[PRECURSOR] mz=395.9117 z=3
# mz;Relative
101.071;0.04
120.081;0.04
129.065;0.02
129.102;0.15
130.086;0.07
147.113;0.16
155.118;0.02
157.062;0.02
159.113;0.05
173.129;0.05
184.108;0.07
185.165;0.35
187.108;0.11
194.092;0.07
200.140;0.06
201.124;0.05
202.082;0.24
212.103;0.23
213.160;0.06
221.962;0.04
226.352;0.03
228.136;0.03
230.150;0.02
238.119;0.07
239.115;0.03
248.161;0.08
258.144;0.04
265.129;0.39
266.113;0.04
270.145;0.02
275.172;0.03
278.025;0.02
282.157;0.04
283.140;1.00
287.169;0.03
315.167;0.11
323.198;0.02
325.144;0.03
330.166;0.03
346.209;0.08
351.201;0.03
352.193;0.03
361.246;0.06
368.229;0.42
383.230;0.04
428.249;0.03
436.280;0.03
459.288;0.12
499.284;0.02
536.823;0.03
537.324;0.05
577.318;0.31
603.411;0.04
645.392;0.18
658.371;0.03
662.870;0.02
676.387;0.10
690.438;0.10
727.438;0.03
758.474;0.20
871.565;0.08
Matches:
- LSNLIK(+58.01)LAQK - 75%
Precursor neutral mass: 1184.713 Da
Matched peaks: imm Q 101.071, y1-H2O 129.102, y1-NH3 130.086, y1 147.113, a2 173.129, b2 201.124, y4(2+) 230.150, y2-NH3 258.144, y2 275.172, a3 287.169, b3 315.167, y5(2+) 323.198, y3 346.209, b4 428.249, y7(2+) 436.280, y4 459.288, internal-K(+58.01)LAQ 499.284, y9(2+) 536.823, y5 645.392, b6 727.438, y6 758.474, y7 871.565

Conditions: The sample analysed here came from Homo sapiens. Proteolysis was carried out with trypsin. The peptide ions were fragmented by HCD.